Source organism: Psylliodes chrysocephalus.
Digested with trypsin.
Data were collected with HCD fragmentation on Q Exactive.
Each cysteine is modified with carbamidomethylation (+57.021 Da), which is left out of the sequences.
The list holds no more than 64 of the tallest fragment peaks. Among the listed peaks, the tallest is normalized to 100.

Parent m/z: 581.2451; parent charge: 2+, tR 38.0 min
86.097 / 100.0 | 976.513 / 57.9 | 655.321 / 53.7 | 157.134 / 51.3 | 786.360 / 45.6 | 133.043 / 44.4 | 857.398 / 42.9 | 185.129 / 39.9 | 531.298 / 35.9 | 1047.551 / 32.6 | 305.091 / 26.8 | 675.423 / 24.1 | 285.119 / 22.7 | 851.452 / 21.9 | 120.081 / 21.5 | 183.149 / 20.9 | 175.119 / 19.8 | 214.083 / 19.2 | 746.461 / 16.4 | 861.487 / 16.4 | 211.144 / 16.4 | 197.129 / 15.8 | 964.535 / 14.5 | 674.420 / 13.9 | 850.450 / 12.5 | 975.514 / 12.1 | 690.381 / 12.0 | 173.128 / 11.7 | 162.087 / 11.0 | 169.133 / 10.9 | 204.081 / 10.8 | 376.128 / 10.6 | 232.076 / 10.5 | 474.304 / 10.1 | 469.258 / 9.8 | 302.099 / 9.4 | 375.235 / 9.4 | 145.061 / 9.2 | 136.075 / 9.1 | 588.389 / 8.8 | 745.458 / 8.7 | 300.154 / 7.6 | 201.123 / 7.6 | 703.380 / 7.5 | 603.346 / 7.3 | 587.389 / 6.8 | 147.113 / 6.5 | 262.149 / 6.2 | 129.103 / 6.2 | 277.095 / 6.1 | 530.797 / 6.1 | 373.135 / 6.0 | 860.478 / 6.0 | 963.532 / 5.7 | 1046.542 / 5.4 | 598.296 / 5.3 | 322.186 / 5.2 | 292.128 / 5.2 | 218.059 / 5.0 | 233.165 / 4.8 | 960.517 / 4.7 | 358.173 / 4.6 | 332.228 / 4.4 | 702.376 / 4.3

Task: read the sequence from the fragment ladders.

With a charge of 2+, the precursor at m/z 581.2451 amounts to 1160.476 Da as a neutral molecule.

y ions: C-terminus first, starting mass water plus a proton (19.018):
y1 175.119: +156.101 = R
y2 322.186: +147.067 = F
y3 469.258: +147.072 = F
y4 598.296: +129.038 = E
y5 655.321: +57.025 = G
y6 786.360: +131.039 = M
y7 857.398: +71.038 = A
Between the last y ion and the whole peptide (MH+): 304.08 = a stretch of undetermined residues

b ions: N-terminus first, starting mass one proton (1.007):
b2 145.061: +144.054 = tentatively G + S, order unknown
b3 305.091: +160.030 = C(+57.02)
b4 376.128: +71.037 = A

Sequence with mass gaps: [144.054 Da]CAMGEFFR.

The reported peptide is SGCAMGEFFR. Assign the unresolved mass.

144.054 = SG (calculated 144.053)
Its calculated mass is 1160.474 Da, and the precursor gives 1160.476.

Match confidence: 0.99
Matched peaks:
655.321,y5
786.360,y6
133.043,C(cam) immonium
857.398,y7
305.091,b3
120.081,F immonium
175.119,y1
376.128,b4
469.258,y3
145.061,b2
277.095,a3
598.296,y4
322.186,y2